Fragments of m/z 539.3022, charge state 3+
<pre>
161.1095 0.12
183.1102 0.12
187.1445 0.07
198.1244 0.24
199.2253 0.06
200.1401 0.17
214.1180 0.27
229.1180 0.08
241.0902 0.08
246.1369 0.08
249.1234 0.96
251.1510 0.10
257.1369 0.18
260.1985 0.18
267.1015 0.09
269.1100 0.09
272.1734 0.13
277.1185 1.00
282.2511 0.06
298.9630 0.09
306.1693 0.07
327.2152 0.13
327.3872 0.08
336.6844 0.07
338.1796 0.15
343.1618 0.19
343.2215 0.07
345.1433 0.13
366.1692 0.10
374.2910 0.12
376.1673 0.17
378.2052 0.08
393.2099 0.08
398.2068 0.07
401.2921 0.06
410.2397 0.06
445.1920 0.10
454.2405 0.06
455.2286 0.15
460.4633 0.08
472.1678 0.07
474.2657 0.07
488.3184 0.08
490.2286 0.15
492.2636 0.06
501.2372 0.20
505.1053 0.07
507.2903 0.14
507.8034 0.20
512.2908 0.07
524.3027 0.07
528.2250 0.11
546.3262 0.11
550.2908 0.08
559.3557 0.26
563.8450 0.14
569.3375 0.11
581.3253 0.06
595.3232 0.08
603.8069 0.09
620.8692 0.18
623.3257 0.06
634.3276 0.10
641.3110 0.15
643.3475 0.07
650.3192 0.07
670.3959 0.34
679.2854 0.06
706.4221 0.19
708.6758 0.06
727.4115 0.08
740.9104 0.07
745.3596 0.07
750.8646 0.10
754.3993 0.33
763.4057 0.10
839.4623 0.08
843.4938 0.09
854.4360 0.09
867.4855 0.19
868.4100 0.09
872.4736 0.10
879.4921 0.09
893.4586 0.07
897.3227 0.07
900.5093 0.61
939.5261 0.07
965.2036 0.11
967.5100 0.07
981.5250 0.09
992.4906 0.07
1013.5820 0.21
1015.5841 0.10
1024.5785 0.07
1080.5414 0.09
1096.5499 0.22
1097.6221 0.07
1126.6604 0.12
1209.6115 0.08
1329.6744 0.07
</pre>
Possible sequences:
1) FEVNILGHFWIIK (confident)
Molecular formula: C81H118N18O17
Precursor error: -4.6 ppm
Neutral mass: 1614.885 Da
Annotated peaks: 260.1985 (y2+); 187.1445 (y3++); 559.3557 (y4+); 706.4221 (y5+); 843.4938 (y6+); 900.5093 (y7+); 1013.5820 (y8+); 507.2903 (y8++); 1126.6604 (y9+); 563.8450 (y9++); 620.8692 (y10++); 670.3959 (y11++); 277.1185 (b2+); 490.2286 (b4+); 893.4586 (b8-NH3+); 249.1234 (a2+); 343.1618 (internal-EVN)

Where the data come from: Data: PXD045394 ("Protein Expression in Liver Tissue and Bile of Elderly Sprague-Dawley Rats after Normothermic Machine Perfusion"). Sample: Rattus norvegicus. The study asks how donor age affects liver graft quality during normothermic ex vivo machine perfusion. Livers from 3- and 12-month-old rats were either perfused for 6 hours at 37 °C or kept in static cold storage as reference (6 per group). Liver tissue and bile after perfusion were analysed by label-free proteomics. Recorded for this sample: strain: Sprague-Dawley; material: liver tissue. The peptides result from digestion with trypsin. The spectra were recorded on impact II.